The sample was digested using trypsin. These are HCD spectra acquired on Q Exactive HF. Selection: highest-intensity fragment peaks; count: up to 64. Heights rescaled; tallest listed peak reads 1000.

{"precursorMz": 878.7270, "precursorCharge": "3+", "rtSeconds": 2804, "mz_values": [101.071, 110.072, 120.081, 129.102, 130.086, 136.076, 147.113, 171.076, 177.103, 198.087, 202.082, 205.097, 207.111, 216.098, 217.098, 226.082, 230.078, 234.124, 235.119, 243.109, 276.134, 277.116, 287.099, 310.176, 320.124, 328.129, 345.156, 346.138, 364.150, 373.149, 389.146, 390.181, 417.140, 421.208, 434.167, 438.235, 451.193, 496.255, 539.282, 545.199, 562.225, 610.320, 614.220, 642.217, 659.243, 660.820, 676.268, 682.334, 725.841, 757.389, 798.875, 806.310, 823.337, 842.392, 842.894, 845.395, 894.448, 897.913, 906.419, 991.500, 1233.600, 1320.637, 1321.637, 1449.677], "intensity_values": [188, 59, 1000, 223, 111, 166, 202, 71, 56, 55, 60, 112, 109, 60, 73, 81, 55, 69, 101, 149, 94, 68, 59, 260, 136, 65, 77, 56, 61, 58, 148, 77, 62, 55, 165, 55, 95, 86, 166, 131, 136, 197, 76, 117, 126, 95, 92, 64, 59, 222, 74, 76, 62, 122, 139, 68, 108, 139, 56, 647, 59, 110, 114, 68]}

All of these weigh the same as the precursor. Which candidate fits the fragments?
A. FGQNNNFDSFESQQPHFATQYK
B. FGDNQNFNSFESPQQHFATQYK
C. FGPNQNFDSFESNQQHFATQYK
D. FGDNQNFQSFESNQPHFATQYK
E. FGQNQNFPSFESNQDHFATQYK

Candidate D. The counts of b and y ions that match are 10 for A, 14 for B, 8 for C, 22 for D and 8 for E.

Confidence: very high, 99%
Fragment assignments:
immonium Q: 101.07
immonium H: 110.07
immonium F: 120.08
y1-H2O: 129.10
y1-NH3: 130.09
immonium Y: 136.08
y1: 147.11
a2: 177.10
QS-H2O internal: 198.09
SN internal: 202.08
b2: 205.10
QS internal: 216.10
DN internal: 230.08
PH internal: 235.12
NQ internal: 243.11
FQ internal: 276.13
FE internal: 277.12
GDN internal: 287.10
y2: 310.18
b3: 320.12
SFE-H2O internal: 346.14
SFE internal: 364.15
b4-NH3: 417.14
y3-NH3: 421.21
b4: 434.17
y3: 438.24
y8++: 496.26
y4: 539.28
b5-NH3: 545.20
b5: 562.23
y5: 610.32
b6-NH3: 659.24
y11++: 660.82
b6: 676.27
PHFATQ internal: 682.33
y6: 757.39
y13++: 798.88
b7-NH3: 806.31
b7: 823.34
y14++: 842.39
y14++ iso1: 842.89
y7: 894.45
y15-NH3++: 897.91
y15++: 906.42
y8: 991.50
y10: 1233.60
y11: 1320.64
y11 iso1: 1321.64
y12: 1449.68